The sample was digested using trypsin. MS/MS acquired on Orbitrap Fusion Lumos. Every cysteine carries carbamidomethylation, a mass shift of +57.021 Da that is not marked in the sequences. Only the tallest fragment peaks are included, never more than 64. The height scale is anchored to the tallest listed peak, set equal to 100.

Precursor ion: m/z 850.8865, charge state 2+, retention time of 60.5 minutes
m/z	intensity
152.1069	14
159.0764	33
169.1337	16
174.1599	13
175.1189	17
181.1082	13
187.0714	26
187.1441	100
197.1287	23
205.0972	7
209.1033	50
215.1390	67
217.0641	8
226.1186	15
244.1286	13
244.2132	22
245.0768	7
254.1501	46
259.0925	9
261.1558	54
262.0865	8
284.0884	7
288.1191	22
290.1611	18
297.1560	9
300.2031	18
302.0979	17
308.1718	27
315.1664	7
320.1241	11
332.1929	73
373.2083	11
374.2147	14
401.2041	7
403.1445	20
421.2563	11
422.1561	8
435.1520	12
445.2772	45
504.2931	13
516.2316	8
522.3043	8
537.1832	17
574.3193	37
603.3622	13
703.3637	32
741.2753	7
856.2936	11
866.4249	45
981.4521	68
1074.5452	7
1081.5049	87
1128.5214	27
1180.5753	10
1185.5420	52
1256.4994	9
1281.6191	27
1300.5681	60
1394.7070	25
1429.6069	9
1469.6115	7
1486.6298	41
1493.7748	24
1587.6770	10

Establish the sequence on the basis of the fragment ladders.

Converting the precursor at m/z 850.8865 (2+) to neutral mass gives 1699.758 Da.

Take water plus a proton (19.018) as the start and read the y series from the C-terminus:
y2 261.1558: +242.1380 = tentatively E + L/I, or K + N, order unknown
y3 332.1929: +71.0371 = A
y4 445.2772: +113.0843 = L/I
y5 574.3193: +129.0421 = E
y6 703.3637: +129.0444 = E
y7 866.4249: +163.0612 = Y
y8 981.4521: +115.0272 = D
y9 1128.5214: +147.0693 = F
y10 1185.5420: +57.0206 = G
y11 1300.5681: +115.0261 = perhaps D
y12 1429.6069: +129.0388 = E
y13 1486.6298: +57.0229 = G
y14 1587.6770: +101.0472 = T
Gap from the last y ion to MH+: 113.09 = L/I

b fragments, read from the N-terminus, starting with one proton (1.007):
b2 215.1390: +214.1317 = tentatively L/I + T, order unknown
b? 401.2041: +186.0651 = tentatively W, or A + D, or E + G, order unknown
b? 516.2316: +115.0275 = perhaps D
b? 1256.4994: +740.2678 = an unresolved gap

Sequence with mass gaps: LTGE(115.0275 Da)GFDYEELA(242.1380 Da). L is written for L/I.

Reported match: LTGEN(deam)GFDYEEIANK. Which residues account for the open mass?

115.0275 Da is N(deam), whose residues add up to 115.027.
242.1380 Da is NK, whose residues add up to 242.138.
Whole peptide: calculated 1699.758 Da, measured 1699.758.

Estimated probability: 0.99
Assignments:
187.1441 a2
332.1929 y3
981.4521 y8
215.1390 b2
1300.5681 y11
261.1558 y2
1185.5420 y10
254.1501 b3-H2O
445.2772 y4
866.4249 y7
1486.6298 y13
574.3193 y5
159.0764 int(TG)
703.3637 y6
1128.5214 y9
187.0714 int(GE)
197.1287 b2-H2O
288.1191 int(TGE)
403.1445 int(TGEN(deam))
302.0979 int(GEN(deam))
537.1832 int(DYEE)
244.1286 y2-NH3
435.1520 int(N(deam)GFD)
373.2083 a4
320.1241 int(N(deam)GF)
1587.6770 y14
1429.6069 y12
259.0925 int(EE)
1256.4994 b11
422.1561 int(YEE)
516.2316 b5
315.1664 y3-NH3
205.0972 int(GF)
245.0768 int(EN(deam))
401.2041 b4
284.0884 int(GEN(deam)-H2O)
1469.6115 y13-NH3